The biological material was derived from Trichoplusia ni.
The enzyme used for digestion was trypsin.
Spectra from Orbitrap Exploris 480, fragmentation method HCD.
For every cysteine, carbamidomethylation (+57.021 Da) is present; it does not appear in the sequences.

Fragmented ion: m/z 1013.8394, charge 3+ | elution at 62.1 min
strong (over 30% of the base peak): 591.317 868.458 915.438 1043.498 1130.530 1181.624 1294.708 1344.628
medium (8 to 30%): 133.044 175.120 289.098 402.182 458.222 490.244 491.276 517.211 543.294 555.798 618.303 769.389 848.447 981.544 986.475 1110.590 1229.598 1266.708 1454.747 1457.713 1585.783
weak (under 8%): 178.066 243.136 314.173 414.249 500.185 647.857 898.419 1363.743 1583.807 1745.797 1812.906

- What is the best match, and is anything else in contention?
  SGLREPEVLEALCQLDVSGAPAEQWER
Match probability: 0.90

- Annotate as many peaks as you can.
  * 1130.530 = y10
* 915.438 = y7
* 1043.498 = y9
* 1344.628 = y12
* 1294.708 = b12
* 868.458 = b8
* 591.317 = b11 2+
* 1181.624 = b11
* 1110.590 = b10
* 1229.598 = y11
* 555.798 = b10 2+
* 981.544 = b9
* 289.098 = internal CQ
* 517.211 = internal CQLD
* 175.120 = y1
* 1457.713 = y13
* 1266.708 = a12
* 769.389 = b7
* 133.044 = imm(C(cam))
* 618.303 = y4
* 1454.747 = b13
* 986.475 = y8
* 458.222 = y7 2+
* 402.182 = internal LCQ
* 490.244 = y3
* 848.447 = b15 2+
* 543.294 = b5
* 1585.783 = y14
* 491.276 = b9 2+
* 1745.797 = y15
* 243.136 = internal LE
* 314.173 = internal LEA
* 647.857 = b12 2+
* 414.249 = b4
* 898.419 = y7-NH3

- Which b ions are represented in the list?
  b4, b5, b7, b8, b9, b10, b11, b12, b13 and b15.